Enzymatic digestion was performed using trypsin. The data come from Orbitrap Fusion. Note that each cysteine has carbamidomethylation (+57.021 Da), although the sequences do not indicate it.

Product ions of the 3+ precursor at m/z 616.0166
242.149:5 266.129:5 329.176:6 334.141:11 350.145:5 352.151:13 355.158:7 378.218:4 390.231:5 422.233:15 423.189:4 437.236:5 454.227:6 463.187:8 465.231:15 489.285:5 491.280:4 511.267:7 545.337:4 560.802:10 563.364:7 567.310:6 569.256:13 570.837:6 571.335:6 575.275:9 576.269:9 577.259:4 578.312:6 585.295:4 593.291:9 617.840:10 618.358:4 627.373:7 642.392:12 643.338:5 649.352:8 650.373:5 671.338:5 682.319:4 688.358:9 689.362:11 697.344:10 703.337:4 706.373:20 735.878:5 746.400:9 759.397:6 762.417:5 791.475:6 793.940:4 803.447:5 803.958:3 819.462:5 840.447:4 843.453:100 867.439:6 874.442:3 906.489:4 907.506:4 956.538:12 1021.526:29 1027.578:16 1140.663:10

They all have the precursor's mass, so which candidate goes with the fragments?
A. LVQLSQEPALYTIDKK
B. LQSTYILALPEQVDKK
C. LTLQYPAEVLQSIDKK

Final answer: B, LQSTYILALPEQVDKK. Matched b and y ions stand at 1 for A, 14 for B and 1 for C.

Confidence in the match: almost certain, 99%
Assigned peaks: y3 (390.231), y6 (746.400), y7 (843.453), y7(2+) (422.233), y8 (956.538), y9 (1027.578), y10 (1140.663), y10(2+) (570.837), y11(2+) (627.373), b2 (242.149), b3 (329.176), b5 (593.291), b6 (706.373), b7 (819.462), y14-18(2+) (793.940), b5-18 (575.275), b5-17 (576.269), b6-18 (688.358), b6-17 (689.362), STY-18 internal (334.141), STY internal (352.151), PEQ internal (355.158), PEQV internal (454.227), STYI internal (465.231), PEQVD internal (569.256), y10(2+) isotope (571.335)